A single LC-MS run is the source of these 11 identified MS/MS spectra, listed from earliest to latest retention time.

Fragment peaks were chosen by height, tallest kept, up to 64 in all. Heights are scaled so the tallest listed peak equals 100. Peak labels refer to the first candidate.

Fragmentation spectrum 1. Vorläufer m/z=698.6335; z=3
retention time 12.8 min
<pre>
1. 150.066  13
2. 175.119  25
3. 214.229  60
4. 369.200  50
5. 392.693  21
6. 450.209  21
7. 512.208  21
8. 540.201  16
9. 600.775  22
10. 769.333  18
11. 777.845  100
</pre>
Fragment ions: [(175.119, "y1"), (369.200, "y3"), (392.693, "y7^2"), (450.209, "y8^2"), (512.208, "a5"), (540.201, "b5"), (600.775, "y11^2"), (769.333, "y15-NH3^2"), (777.845, "y15^2")]
Candidates, best first:
  GEESHPAADVSDDGRSDGHR - good, 90%
Modified residues: none
Elemental formula: C81H124N30O36
Error: -0.4 ppm
Taxon: Dreissena polymorpha
Precursor neutral mass: 2092.879 Da
Order not fixed by the main ion series: G1-H5, P6-D9, V10-D12, G14-D17, G18-H19

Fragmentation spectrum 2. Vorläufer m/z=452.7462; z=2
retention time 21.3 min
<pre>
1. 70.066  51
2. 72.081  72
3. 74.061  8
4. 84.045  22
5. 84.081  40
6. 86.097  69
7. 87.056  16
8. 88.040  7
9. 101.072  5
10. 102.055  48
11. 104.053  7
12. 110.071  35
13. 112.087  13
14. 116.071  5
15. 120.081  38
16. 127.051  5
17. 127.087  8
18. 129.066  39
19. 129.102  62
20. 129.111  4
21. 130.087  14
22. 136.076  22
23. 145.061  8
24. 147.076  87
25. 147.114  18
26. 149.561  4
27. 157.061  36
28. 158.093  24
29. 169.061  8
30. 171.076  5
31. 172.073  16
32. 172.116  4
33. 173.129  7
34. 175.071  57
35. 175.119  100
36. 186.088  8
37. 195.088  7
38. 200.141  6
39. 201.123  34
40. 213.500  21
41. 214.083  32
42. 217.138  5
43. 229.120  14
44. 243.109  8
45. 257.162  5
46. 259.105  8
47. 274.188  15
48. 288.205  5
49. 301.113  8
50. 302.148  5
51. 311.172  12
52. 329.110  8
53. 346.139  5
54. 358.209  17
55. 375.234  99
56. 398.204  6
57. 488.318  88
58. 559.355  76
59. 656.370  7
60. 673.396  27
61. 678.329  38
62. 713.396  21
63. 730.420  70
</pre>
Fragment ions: [(72.081, "imm. V"), (74.061, "imm. T"), (86.097, "imm. L/I"), (87.056, "imm. N"), (112.087, "imm. R-NH3"), (127.051, "int(SG-H2O)"), (145.061, "int(SG)"), (147.076, "a2"), (157.061, "b2-H2O"), (158.093, "y1-NH3"), (172.073, "int(GN)"), (173.129, "int(TV-CO)"), (175.071, "b2"), (175.119, "y1"), (186.088, "int(NA)"), (201.123, "int(TV)"), (214.083, "b3-H2O"), (243.109, "int(GNA)"), (257.162, "y2-NH3"), (259.105, "int(SGN)"), (274.188, "y2"), (329.110, "b4-NH3"), (346.139, "b4"), (358.209, "y3-NH3"), (375.234, "y3"), (488.318, "y4"), (559.355, "y5"), (656.370, "y6-NH3"), (673.396, "y6"), (713.396, "y7-NH3"), (730.420, "y7")]
Candidates, best first:
  SSGNAITVR - firm, 99%
Modified residues: none
Elemental formula: C36H65N13O14
Error: +0.5 ppm
Precursor neutral mass: 903.478 Da
Order not fixed by the main ion series: none

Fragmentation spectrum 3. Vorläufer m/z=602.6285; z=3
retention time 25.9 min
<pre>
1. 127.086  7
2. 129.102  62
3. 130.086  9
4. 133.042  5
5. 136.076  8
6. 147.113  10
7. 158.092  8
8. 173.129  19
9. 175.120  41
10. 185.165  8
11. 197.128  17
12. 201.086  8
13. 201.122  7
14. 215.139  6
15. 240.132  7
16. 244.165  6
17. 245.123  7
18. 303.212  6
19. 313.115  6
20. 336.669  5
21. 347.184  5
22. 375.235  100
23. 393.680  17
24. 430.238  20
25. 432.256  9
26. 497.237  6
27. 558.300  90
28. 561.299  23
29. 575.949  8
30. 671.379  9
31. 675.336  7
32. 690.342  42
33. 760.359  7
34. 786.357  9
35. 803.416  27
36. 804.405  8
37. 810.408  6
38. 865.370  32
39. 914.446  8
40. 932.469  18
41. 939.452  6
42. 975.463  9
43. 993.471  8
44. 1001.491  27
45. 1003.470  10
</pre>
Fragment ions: [(129.102, "y1-H2O"), (130.086, "y1-NH3"), (147.113, "y1"), (303.212, "y2"), (336.669, "y5-H2O^2"), (393.680, "b6-NH3^2"), (432.256, "y3"), (561.299, "y4"), (690.342, "y5"), (810.408, "b7-CH4SO"), (932.469, "y7"), (939.452, "b8-CH4SO")]
Candidates, best first:
  QLREM(ox)EAELEEERK - firm, 99%
Modified residues: oxidation on M5
Elemental formula: C73H124N22O29S
Error: +0.6 ppm
Taxon: Dreissena polymorpha
Precursor neutral mass: 1804.864 Da
Order not fixed by the main ion series: Q1-A7, E8-L9

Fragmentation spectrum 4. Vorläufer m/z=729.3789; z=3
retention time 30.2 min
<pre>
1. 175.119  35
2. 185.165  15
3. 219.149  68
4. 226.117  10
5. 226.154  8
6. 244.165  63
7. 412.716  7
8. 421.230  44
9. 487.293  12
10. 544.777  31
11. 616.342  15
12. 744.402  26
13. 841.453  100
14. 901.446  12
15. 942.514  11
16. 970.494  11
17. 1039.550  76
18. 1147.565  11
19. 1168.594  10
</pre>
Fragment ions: [(175.119, "y1"), (219.149, "a2"), (226.117, "int(PQ)"), (412.716, "y7-NH3^2"), (421.230, "y7^2"), (487.293, "y4"), (616.342, "y5"), (744.402, "y6"), (841.453, "y7"), (970.494, "y18^2"), (1039.550, "y9"), (1147.565, "b11"), (1168.594, "y10")]
Candidates, best first:
  VFGSGQKGEKEPTPQEAIQR - good, 90%
Modified residues: none
Elemental formula: C94H152N28O32
Error: +1.0 ppm
Taxon: Dreissena polymorpha
Precursor neutral mass: 2185.115 Da
Order not fixed by the main ion series: V1-F2, G3-K10, P12-T13, A17-Q19

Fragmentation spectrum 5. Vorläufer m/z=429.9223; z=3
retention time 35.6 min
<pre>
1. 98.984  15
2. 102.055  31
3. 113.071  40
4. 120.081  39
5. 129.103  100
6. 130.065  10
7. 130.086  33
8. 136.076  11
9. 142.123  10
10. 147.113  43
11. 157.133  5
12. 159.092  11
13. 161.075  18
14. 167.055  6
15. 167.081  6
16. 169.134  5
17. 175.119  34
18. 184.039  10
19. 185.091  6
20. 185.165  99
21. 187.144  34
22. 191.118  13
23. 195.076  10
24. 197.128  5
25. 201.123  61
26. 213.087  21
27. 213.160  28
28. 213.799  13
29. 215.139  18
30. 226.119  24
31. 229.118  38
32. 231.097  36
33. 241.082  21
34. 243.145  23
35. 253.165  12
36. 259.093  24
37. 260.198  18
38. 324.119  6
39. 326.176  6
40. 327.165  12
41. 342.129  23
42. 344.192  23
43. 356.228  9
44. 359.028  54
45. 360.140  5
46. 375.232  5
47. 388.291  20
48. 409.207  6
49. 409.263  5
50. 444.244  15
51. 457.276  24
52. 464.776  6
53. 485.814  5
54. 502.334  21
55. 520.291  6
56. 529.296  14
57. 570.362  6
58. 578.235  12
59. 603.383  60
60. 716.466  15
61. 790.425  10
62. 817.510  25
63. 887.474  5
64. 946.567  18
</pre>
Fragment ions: [(102.055, "imm. E"), (129.103, "y1-H2O"), (130.086, "y1-NH3"), (147.113, "y1"), (185.165, "a2"), (213.160, "b2"), (260.198, "y2"), (342.129, "int(EET-H2O)"), (344.192, "int(TNK)"), (356.228, "int(NKI)"), (360.140, "int(EET)"), (388.291, "y3"), (409.263, "y7^2"), (457.276, "int(LTNK)"), (464.776, "y8-H2O^2"), (502.334, "y4"), (529.296, "y9-H2O^2"), (603.383, "y5"), (716.466, "y6"), (817.510, "y7"), (946.567, "y8")]
Candidates, best first:
  IVEETLTNKIK - firm, 99%
Modified residues: none
Elemental formula: C57H102N14O19
Error: +0.4 ppm
Taxon: Dreissena polymorpha
Precursor neutral mass: 1286.745 Da
Order not fixed by the main ion series: I1-V2

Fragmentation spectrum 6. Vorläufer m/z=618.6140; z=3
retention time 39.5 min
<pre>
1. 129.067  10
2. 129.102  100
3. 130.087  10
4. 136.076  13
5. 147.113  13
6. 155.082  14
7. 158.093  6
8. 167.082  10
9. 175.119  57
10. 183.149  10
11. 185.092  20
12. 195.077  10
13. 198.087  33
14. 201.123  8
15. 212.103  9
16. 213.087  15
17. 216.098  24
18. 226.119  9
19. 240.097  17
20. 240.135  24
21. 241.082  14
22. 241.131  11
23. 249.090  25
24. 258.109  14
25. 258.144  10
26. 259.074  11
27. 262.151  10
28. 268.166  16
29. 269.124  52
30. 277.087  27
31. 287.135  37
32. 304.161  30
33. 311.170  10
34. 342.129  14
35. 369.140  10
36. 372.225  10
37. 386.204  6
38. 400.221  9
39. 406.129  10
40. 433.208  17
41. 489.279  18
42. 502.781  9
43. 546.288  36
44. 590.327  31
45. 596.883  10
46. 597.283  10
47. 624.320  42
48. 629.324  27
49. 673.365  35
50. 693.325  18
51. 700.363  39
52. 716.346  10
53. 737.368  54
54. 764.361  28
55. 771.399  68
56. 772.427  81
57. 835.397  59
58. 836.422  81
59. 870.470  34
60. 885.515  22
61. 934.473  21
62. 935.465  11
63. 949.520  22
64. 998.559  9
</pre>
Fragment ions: [(158.093, "y1-NH3"), (175.119, "y1"), (213.087, "b2-CH4SO"), (249.090, "a2"), (259.074, "b2-H2O"), (277.087, "b2"), (287.135, "y2-NH3"), (304.161, "y2"), (342.129, "b3-CH4SO"), (406.129, "b3"), (433.208, "y3"), (546.288, "y4"), (597.283, "p-CH4SO^3"), (629.324, "y5-CH4SO"), (693.325, "y5"), (700.363, "y6-CH4SO"), (716.346, "y12-NH3^2"), (764.361, "y6"), (771.399, "y7-CH4SO"), (835.397, "y7"), (870.470, "y8-CH4SO"), (934.473, "y8"), (998.559, "y9-CH4SO")]
Candidates, best first:
  M(ox)EEQEEKVAAM(ox)LEER - firm, 99%
Modified residues: oxidation on M1 and oxidation on M11
Elemental formula: C74H124N20O31S2
Error: +1.0 ppm
Taxon: Dreissena polymorpha
Precursor neutral mass: 1852.820 Da
Order not fixed by the main ion series: M1-E2, Q4-K7

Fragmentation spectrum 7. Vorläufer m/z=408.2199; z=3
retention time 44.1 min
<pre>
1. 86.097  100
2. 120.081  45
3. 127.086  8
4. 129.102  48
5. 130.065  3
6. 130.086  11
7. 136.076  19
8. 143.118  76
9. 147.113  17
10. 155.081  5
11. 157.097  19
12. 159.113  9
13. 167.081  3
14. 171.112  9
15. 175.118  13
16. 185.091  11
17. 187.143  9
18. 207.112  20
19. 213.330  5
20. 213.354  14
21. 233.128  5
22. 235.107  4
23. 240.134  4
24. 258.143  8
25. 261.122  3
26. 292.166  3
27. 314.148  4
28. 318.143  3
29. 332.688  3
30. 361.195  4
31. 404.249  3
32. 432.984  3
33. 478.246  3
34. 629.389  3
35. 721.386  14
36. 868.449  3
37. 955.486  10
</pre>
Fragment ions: [(86.097, "imm. L/I"), (120.081, "imm. F"), (127.086, "int(GP-CO)"), (129.102, "y1-H2O"), (130.086, "y1-NH3"), (136.076, "imm. Y"), (143.118, "a2"), (147.113, "y1"), (155.081, "int(GP)"), (157.097, "int(PS-CO)"), (167.081, "int(PS-H2O)"), (171.112, "b2"), (185.091, "int(PS)"), (207.112, "int(SF-CO)"), (233.128, "int(PY-CO)"), (235.107, "int(SF)"), (258.143, "y2-H2O"), (261.122, "int(PY)"), (292.166, "int(YK)"), (318.143, "int(GPY)"), (332.688, "y5^2"), (361.195, "y6^2"), (404.249, "y3"), (478.246, "y8^2"), (721.386, "y6"), (868.449, "y7"), (955.486, "y8")]
Candidates, best first:
  GLPSFGPYKEK - firm, 99%
Modified residues: none
Elemental formula: C58H87N13O16
Error: -1.2 ppm
Taxon: Dreissena polymorpha
Precursor neutral mass: 1221.638 Da
Order not fixed by the main ion series: G1-L2, P7-Y8, K9-E10

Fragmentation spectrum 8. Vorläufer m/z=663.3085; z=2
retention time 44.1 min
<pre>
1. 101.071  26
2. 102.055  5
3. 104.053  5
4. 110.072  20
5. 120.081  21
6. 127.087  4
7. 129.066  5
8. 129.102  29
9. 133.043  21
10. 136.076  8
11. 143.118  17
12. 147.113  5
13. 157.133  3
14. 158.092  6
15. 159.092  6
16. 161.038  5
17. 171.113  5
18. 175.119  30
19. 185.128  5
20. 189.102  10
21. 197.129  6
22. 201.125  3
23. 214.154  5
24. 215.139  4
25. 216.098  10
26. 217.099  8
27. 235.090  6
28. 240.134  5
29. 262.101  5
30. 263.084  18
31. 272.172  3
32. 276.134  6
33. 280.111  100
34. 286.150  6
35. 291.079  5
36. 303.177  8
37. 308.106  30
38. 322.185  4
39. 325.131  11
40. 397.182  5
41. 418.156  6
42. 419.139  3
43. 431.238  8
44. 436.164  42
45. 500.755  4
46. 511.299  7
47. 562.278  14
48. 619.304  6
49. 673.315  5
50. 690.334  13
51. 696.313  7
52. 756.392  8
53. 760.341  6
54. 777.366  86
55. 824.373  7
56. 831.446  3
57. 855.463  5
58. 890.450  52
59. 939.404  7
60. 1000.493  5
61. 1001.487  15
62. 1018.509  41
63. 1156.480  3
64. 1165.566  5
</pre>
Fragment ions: [(101.071, "imm. Q"), (104.053, "imm. M"), (120.081, "imm. F"), (133.043, "a1"), (158.092, "y1-NH3"), (175.119, "y1"), (201.125, "int(IS)"), (216.098, "int(SQ)"), (276.134, "int(FQ)"), (280.111, "a2"), (286.150, "y2-NH3"), (303.177, "y2"), (308.106, "b2"), (418.156, "b3-H2O"), (419.139, "b3-NH3"), (431.238, "y3"), (436.164, "b3"), (500.755, "y8-H2O^2"), (562.278, "y4"), (690.334, "y5"), (760.341, "y6-NH3"), (777.366, "y6"), (890.450, "y7"), (1000.493, "y8-H2O"), (1001.487, "y8-NH3"), (1018.509, "y8"), (1165.566, "y9")]
Candidates, best first:
  C(cam)FQISQMQQR - firm, 99%
Modified residues: carbamidomethylation on C1
Elemental formula: C54H88N18O17S2
Error: +0.6 ppm
Taxon: Dreissena polymorpha
Precursor neutral mass: 1324.602 Da
Order not fixed by the main ion series: none

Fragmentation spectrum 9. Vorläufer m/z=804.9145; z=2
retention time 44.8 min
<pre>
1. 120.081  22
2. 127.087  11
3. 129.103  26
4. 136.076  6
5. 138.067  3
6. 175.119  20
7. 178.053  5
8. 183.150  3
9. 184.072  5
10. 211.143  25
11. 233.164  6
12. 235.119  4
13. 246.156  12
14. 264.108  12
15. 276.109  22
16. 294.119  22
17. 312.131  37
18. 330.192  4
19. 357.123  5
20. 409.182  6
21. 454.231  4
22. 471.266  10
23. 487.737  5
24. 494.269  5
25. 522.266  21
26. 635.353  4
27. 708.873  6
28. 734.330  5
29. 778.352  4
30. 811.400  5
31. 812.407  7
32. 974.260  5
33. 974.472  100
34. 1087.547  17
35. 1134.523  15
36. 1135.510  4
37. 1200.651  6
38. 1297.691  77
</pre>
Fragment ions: [(175.119, "y1"), (183.150, "int(PL-CO)"), (211.143, "int(PL)"), (235.119, "int(HP)"), (294.119, "b3-H2O"), (312.131, "b3"), (409.182, "b4"), (487.737, "y9^2"), (494.269, "a5"), (522.266, "b5"), (635.353, "b6"), (708.873, "y13-H2O^2"), (778.352, "y7"), (974.472, "y9"), (1087.547, "y10"), (1200.651, "y11"), (1297.691, "y12")]
Candidates, best first:
  SSHPLIPVSC(cam)VAEGR - good, 90%
Modified residues: carbamidomethylation on C10
Elemental formula: C68H113N21O22S
Error: +3.4 ppm
Taxon: Dreissena polymorpha
Precursor neutral mass: 1607.814 Da
Order not fixed by the main ion series: S1-H3, P7-V8, S9-G14

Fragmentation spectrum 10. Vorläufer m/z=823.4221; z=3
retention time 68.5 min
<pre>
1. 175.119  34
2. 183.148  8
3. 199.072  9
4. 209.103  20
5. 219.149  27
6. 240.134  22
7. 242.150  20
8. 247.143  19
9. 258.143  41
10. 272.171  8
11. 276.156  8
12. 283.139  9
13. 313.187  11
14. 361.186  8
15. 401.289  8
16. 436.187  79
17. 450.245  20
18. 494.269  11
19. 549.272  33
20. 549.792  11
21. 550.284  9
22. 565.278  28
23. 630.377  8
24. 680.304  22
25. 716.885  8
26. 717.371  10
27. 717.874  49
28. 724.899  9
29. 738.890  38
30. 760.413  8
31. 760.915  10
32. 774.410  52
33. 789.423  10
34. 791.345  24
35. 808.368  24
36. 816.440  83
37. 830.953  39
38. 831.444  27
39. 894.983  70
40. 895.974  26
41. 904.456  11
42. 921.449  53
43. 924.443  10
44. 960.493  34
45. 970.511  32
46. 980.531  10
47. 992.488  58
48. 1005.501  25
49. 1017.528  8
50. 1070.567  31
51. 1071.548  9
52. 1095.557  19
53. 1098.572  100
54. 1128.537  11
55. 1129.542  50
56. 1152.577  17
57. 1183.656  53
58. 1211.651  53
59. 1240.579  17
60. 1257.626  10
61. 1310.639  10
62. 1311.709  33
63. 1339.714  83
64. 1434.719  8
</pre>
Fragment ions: [(209.103, "int(HA)"), (219.149, "a2"), (242.150, "int(QI)"), (247.143, "b2"), (258.143, "y2-H2O"), (276.156, "y2"), (283.139, "int(PGQ)"), (313.187, "int(AIQ)"), (361.186, "b3"), (436.187, "y3"), (450.245, "int(IQHA)"), (549.272, "y4"), (549.792, "b10^2"), (565.278, "y9^2"), (630.377, "b5"), (680.304, "y5"), (738.890, "b13^2"), (774.410, "b14^2"), (791.345, "y6-NH3"), (808.368, "y6"), (816.440, "b7"), (830.953, "b15^2"), (894.983, "b16^2"), (921.449, "y7"), (960.493, "b17^2"), (970.511, "b9"), (992.488, "y8"), (1098.572, "b10"), (1129.542, "y9"), (1152.577, "b20-H2O^2"), (1183.656, "a11"), (1211.651, "b11"), (1240.579, "y10-NH3"), (1257.626, "y10"), (1311.709, "a12"), (1339.714, "b12")]
Candidates, best first:
  VFNIRGEPGQIQHAIQMIC(cam)EK - firm, 99%
Modified residues: carbamidomethylation on C19
Elemental formula: C107H174N32O31S2
Error: -0.8 ppm
Precursor neutral mass: 2467.244 Da
Order not fixed by the main ion series: V1-F2, I4-R5, G6-E7, P8-G9, E20-K21

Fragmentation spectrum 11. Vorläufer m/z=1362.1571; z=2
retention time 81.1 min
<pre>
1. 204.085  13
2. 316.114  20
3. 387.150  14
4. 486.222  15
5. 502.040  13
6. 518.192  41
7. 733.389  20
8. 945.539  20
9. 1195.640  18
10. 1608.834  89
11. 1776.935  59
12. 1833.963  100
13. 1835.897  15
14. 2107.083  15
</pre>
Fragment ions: [(316.114, "int(ADE)"), (387.150, "int(ADEA)"), (518.192, "b5"), (733.389, "y6"), (945.539, "y8"), (1195.640, "y10"), (1608.834, "y14"), (1776.935, "y16"), (1833.963, "y17"), (2107.083, "y19")]
Candidates, best first:
  MADEAVC(cam)IGPAPTSQSYLVMDNILK - good, 90%
Modified residues: carbamidomethylation on C7
Elemental formula: C117H191N29O39S3
Error: -0.7 ppm
Taxon: Dreissena polymorpha
Precursor neutral mass: 2722.300 Da
Order not fixed by the main ion series: M1-A5, C7-I8, P10-A11, P12-Q15, S16-Y17, L18-V19, M20-K25

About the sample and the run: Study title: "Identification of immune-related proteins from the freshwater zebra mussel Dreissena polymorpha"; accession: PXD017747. This one is from Dreissena polymorpha. The enzyme used for digestion was trypsin. Tandem mass spectra were obtained on Q Exactive HF.